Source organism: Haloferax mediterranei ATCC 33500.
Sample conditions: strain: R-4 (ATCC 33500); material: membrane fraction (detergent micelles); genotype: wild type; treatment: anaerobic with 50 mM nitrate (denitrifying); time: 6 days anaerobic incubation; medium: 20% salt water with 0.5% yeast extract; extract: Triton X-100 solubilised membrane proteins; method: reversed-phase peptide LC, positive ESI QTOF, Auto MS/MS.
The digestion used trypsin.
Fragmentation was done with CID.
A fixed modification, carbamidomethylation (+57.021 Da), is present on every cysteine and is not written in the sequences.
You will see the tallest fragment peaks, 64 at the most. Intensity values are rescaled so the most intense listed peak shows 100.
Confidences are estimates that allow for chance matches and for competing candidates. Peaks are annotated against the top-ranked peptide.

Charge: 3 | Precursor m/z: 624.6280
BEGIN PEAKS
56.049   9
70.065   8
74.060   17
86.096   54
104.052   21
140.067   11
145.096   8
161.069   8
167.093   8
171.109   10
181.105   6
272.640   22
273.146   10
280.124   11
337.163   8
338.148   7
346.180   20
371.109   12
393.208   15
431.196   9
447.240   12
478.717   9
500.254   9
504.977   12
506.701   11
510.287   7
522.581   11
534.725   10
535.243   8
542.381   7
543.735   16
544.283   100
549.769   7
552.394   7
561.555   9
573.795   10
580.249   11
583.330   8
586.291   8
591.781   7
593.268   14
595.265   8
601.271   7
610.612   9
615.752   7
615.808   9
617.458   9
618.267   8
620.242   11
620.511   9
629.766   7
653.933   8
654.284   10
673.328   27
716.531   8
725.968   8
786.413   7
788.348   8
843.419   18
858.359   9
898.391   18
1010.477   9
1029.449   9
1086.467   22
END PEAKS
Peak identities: 544.28 = y5, 86.10 = L/I immonium, 673.33 = y6, 1086.47 = b11, 272.64 = y5²⁺, 104.05 = M immonium, 346.18 = y3, 898.39 = b9, 843.42 = y8, 74.06 = T immonium, 543.74 = b11²⁺, 447.24 = y4, 534.73 = b11-H2O²⁺, 654.28 = b7, 1029.45 = b10, 431.20 = internal MGIE, 337.16 = y6²⁺, 145.10 = a2, 70.07 = P immonium, 786.41 = y7
First choice: ATGTHEGPFMGIEPTGNR, probability 90%
Chemical formula: C79H122N24O27S; Monoisotopic mass: 1870.8632 Da; Precursor error: -0.5 ppm; Matched intensity: 51%; Cleavages seen: 8 of 17; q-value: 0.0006; Neutral mass: 1870.862 Da; Order not shown by the fragments: A1-G7, P8-F9, G16-R18